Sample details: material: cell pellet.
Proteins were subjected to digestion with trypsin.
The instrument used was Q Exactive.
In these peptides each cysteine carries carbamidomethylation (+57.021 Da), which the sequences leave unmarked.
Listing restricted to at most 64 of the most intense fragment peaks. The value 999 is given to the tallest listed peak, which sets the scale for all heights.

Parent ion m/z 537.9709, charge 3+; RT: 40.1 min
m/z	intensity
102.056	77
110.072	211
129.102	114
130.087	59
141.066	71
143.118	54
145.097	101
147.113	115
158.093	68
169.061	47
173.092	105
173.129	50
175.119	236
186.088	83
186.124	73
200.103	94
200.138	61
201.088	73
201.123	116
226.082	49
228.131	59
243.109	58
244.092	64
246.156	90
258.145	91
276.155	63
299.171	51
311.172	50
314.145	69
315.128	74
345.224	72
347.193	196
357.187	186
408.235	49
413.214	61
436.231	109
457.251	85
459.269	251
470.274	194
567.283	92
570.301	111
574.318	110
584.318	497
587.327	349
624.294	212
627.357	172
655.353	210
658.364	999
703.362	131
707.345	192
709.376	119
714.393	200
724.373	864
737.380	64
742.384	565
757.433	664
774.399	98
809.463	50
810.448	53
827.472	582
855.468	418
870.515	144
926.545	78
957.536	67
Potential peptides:
1. RAELNASLVAQNVAR (confidence 0.99)
Modifications: none
Elemental formula: C67H118N24O22
Share of listed intensity explained: 70%
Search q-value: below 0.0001
Measured neutral mass: 1610.891 Da
Order taken from the database: R1-E3
Fragment ions: 102.056: imm. E, 158.093: y1-NH3, 173.092: int(AE-CO), 173.129: int(SL-CO), 175.119: y1, 200.103: int(AQ), 201.088: int(AE), 201.123: int(SL), 243.109: int(QN), 246.156: y2, 314.145: int(AQN), 345.224: y3, 357.187: b3, 413.214: int(VAQN), 459.269: y4, 470.274: b4, 570.301: y5-NH3, 584.318: b5, 587.327: y5, 627.357: a6, 655.353: b6, 658.364: y6, 714.393: a7, 724.373: b7-H2O, 742.384: b7, 757.433: y7, 827.472: a8, 855.468: b8, 870.515: y8
Probable co-eluting peptide: ANIHMGITAENIAEK/3 at m/z 537.95, with 147.113: y1, 186.088: b2, 276.155: y2, 299.171: b3, 347.193: y3, 436.231: b4, 574.318: y5, 624.294: b6, 703.362: y6, 737.380: b7, 774.399: y7